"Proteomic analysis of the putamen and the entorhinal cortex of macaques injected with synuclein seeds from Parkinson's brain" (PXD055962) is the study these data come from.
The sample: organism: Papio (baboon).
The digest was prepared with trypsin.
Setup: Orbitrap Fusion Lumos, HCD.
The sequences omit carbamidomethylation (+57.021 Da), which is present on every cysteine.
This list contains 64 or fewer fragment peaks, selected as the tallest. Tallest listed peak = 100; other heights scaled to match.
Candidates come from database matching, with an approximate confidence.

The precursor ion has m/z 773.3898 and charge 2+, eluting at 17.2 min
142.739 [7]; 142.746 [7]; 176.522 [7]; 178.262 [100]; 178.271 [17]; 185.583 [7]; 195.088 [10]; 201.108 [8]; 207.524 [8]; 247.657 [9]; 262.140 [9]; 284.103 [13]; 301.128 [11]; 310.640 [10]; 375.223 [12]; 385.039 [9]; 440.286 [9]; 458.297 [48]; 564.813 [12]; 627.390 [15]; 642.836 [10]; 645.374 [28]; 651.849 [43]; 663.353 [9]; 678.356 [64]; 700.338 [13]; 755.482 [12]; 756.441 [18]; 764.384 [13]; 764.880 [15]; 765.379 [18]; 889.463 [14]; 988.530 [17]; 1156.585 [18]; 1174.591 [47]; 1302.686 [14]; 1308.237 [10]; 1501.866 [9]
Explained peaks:
262.140: y2+
375.223: y3+
889.463: y7+
988.530: y8+
1174.591: y10+
1302.686: y11+
651.849: y11++
700.338: b12++
1156.585: y10-H2O+
764.384: parent-H2O++
764.880: parent-NH3++
765.379: parent-NH3++ isotope
First choice: NEKGEVEQEKLDK
Reliability: 99%
Other possibilities: none close
Theoretical neutral mass: 1544.7682 Da
Error: -2.0 ppm
Intensity explained: 33%
Bonds covered: 7 of 12
Residues the ladder does not order: N1-E2, G4-E5, E7-K10